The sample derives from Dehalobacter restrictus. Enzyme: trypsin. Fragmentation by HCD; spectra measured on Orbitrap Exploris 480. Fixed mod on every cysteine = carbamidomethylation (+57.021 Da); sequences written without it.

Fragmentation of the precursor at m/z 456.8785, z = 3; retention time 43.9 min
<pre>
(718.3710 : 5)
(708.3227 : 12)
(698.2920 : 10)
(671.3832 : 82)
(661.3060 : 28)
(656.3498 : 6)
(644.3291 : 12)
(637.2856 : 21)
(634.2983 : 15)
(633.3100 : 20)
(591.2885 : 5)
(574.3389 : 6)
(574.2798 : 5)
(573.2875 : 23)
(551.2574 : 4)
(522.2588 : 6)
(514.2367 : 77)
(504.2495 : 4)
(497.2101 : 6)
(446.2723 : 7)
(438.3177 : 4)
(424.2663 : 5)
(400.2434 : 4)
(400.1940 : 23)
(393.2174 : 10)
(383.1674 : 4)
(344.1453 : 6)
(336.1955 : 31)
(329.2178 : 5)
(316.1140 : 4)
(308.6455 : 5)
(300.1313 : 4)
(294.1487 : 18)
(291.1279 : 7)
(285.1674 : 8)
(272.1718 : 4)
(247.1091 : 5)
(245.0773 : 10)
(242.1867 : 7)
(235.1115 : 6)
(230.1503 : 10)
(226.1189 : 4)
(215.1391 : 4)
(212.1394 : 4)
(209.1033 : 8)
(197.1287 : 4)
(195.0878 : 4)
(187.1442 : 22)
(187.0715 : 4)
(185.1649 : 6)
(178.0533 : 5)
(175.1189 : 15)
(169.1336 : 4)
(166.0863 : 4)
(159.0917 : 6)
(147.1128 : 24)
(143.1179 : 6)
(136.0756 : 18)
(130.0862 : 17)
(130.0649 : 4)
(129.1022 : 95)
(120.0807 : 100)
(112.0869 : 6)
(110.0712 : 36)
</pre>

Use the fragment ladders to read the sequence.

At charge 3+, a precursor m/z of 456.8785 gives a neutral mass of 1367.614 Da.

Starting from water plus a proton (19.018), the y series reads from the C-terminus:
y1 147.1128: +128.0950 = K
y2 294.1487: +147.0359 = M(+15.99)
y3 393.2174: +99.0687 = V
y4 522.2588: +129.0414 = E
y5 637.2856: +115.0268 = D
y6 708.3227: +71.0371 = A
Whole peptide (MH+) minus the last y ion: 660.30 = a gap that this step does not resolve

b ladder from the N-terminus, baseline proton = 1.007:
b2 285.1674: +284.1601 = maybe Q + R; order not shown
b3 400.1940: +115.0266 = D
b4 514.2367: +114.0427 = N
b5 661.3060: +147.0693 = F

From these steps alone: [284.1601]DNFADEVM(+15.99)K.

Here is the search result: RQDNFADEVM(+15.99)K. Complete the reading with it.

284.1601: RQ, 284.160 by calculation
The peptide's calculated mass is 1367.614 Da.

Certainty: 0.99
Interpreted peaks:
* 120.08 = immonium F
* 129.10 = y1-H2O
* 514.24 = b4
* 661.31 = b5
* 147.11 = y1
* 573.29 = y5-CH4SO
* 400.19 = b3
* 637.29 = y5
* 633.31 = a5
* 294.15 = y2
* 130.09 = y1-NH3
* 644.33 = y6-CH4SO
* 708.32 = y6
* 230.15 = y2-CH4SO
* 393.22 = y3
* 285.17 = b2
* 344.15 = internal DEV
* 112.09 = immonium R-NH3
* 522.26 = y4
* 497.21 = b4-NH3
* 329.22 = y3-CH4SO
* 316.11 = internal ADE
* 383.17 = b3-NH3
* 504.25 = y4-H2O